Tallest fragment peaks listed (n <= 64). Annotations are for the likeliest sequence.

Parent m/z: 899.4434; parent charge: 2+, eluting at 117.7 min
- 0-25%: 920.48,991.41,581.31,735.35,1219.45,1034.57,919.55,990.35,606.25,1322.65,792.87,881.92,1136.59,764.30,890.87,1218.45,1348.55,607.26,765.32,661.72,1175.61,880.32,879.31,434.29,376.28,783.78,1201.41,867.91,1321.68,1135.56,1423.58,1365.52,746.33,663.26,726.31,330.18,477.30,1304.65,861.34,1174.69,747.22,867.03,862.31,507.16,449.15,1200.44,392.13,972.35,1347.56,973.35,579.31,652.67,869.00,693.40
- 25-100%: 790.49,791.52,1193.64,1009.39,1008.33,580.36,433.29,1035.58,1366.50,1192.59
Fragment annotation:
330.18	b(3)
376.28	y(1)
433.29	y(2)
434.29	y(2) isotope
449.15	a(4)
477.30	b(4)
580.36	y(3)
606.25	b(5)
663.26	b(6)
693.40	y(4)
735.35	y(11)^2
746.33	b(7)-H2O
764.30	b(7)
790.49	y(5)
792.87	y(12)^2
861.34	b(8)-H2O
879.31	b(8)
919.55	y(6)
990.35	b(9)-H2O
1008.33	b(9)
1034.57	y(7)
1135.56	y(8)
1174.69	y(9)-H2O
1175.61	y(9)-NH3
1192.59	y(9)
1200.44	b(11)-H2O
1218.45	b(11)
1304.65	y(10)-NH3
1321.68	y(10)
1347.56	b(12)-H2O
1365.52	b(12)
Suggested sequence: DVDFEGTDEPIFGK[TMT6plex], confident, 99%
Modifications: a TMT 6/10/11-plex tag on K14 | Chemical formula: C78[13C]4H121N16[15N]O28 | Calculated mass: 1796.8672 Da | Precursor error: +2.8 ppm | Share of listed intensity explained: 48% | Bonds covered: 12 of 13 | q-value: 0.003 | From protein: Exosome RNA helicase MTR4 (MTREX, P42285) | Protein positions: 65-78 | Taxon: Homo sapiens

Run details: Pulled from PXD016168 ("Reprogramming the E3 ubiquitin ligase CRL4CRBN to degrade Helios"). The sample analysed here came from Homo sapiens. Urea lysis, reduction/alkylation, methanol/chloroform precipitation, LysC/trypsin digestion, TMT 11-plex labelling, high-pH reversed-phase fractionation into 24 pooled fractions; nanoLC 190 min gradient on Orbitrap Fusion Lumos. Sample details: run type: fraction series; strain: Jurkat; material: cells; health: T-cell acute lymphoblastic leukemia cell line; time: 4 hours; tmt channels: vehicle (DMSO) x3, ALV1 1 µM, ALV2 1 µM; fraction: 4. Digestion of the proteins employed trypsin. Setup: Orbitrap Fusion Lumos, CID. Fragment tolerance: 0.5 m/z.